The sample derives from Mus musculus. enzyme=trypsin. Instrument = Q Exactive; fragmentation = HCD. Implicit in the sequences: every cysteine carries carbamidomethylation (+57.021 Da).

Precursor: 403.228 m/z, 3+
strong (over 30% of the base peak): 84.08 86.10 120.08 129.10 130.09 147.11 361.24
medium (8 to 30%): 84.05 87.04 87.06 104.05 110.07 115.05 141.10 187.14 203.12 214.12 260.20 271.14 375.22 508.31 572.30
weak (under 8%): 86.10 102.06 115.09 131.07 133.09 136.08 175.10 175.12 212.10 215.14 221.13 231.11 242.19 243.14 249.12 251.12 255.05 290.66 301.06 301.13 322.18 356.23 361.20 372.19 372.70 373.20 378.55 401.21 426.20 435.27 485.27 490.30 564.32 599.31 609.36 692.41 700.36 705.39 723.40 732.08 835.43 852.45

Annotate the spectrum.
y(1) +K at 147.11; y(2) +I at 260.20; y(3) +T at 361.24; y(4) +F at 508.31; y(5) +T at 609.36; y(6) +N at 723.40; y(7) +E at 852.45; b(2) +LK[GG] at 356.23; b(3) +E at 485.27; b(4) +N at 599.31; b(5) +T at 700.36; y(1)-H2O at 129.10; y(1)-NH3 at 130.09; y(2)-H2O at 242.19; y(4)-H2O at 490.30; y(6)-H2O at 705.39; y(7)-NH3 at 835.43; int. TI-CO at 187.14; int. TI at 215.14; int. TF-CO at 221.13; int. TF-H2O at 231.11; int. TF at 249.12; int. K[GG]E at 372.19; imm(E-H2O) at 84.05; imm(K-NH3) at 84.08; imm(L/I) at 86.10; imm(N) at 87.06; imm(E) at 102.06; imm(F) at 120.08

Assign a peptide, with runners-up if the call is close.
#1 LK[GG]ENTFTIK (very strong)

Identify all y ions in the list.
y1, y2, y3, y4, y5, y6 and y7.

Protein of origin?
Elongator complex protein 2 (Elp2, Q91WG4), residues 254 to 262; the same sequence is also encoded elsewhere (other genes: 1).